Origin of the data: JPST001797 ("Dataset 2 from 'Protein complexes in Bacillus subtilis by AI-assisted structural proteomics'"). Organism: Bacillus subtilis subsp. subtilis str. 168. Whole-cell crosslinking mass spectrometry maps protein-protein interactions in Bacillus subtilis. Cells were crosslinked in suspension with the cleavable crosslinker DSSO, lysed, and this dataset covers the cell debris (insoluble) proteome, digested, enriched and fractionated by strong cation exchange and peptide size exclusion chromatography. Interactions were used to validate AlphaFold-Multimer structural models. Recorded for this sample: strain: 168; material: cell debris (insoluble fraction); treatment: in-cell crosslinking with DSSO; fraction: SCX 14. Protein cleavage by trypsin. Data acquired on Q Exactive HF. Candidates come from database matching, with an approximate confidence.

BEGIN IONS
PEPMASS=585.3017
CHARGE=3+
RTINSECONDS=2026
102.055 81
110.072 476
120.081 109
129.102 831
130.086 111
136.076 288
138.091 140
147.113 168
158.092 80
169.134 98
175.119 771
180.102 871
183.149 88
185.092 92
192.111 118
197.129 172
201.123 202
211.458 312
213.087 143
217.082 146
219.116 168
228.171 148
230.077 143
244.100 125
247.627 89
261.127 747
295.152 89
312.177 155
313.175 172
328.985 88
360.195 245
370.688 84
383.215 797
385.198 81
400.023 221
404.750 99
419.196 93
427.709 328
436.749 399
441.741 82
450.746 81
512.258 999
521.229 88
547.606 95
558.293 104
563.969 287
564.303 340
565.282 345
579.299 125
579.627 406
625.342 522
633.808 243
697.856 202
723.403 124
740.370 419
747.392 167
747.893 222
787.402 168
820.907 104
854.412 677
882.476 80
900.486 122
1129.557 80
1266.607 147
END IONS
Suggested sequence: IM[Oxidation]VKPDSINDLEAHR
Posterior probability: 0.99
Elemental formula: C74H124N22O25S
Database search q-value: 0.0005
Protein match: Ribonuclease Y (rny, O31774)
Residues: 472-486
Species: Bacillus subtilis
Measured neutral mass: 1752.883 Da
Explained peaks: 102.055 -> immonium E, 110.072 -> immonium H, 158.092 -> y1-NH3, 175.119 -> y1, 185.092 -> int(PD-CO), 192.111 -> y3(2+), 197.129 -> b2-CH4SO, 201.123 -> int(SI), 213.087 -> int(PD), 228.171 -> int(VK), 230.077 -> int(ND), 247.627 -> y4-H2O(2+), 261.127 -> b2, 295.152 -> y2-NH3, 312.177 -> y2, 313.175 -> y5(2+), 360.195 -> b3, 370.688 -> y6(2+), 383.215 -> y3, 385.198 -> b7-H2O(2+), 419.196 -> y7-NH3(2+), 427.709 -> y7(2+), 441.741 -> b8-H2O(2+), 450.746 -> b8(2+), 512.258 -> y4, 547.606 -> y14(3+), 563.969 -> parent-CH4SO(3+), 564.303 -> parent-CH4SO(3+) M+1, 565.282 -> b10(2+), 579.299 -> parent-H2O(3+), 579.627 -> parent-NH3(3+), 625.342 -> y5, 633.808 -> y11(2+), 697.856 -> y12(2+), 723.403 -> b7-CH4SO, 740.370 -> y6, 747.392 -> y13(2+), 747.893 -> y13(2+) M+1, 787.402 -> b7, 820.907 -> y14(2+), 854.412 -> y7, 882.476 -> b8-H2O, 900.486 -> b8, 1129.557 -> b10, 1266.607 -> y11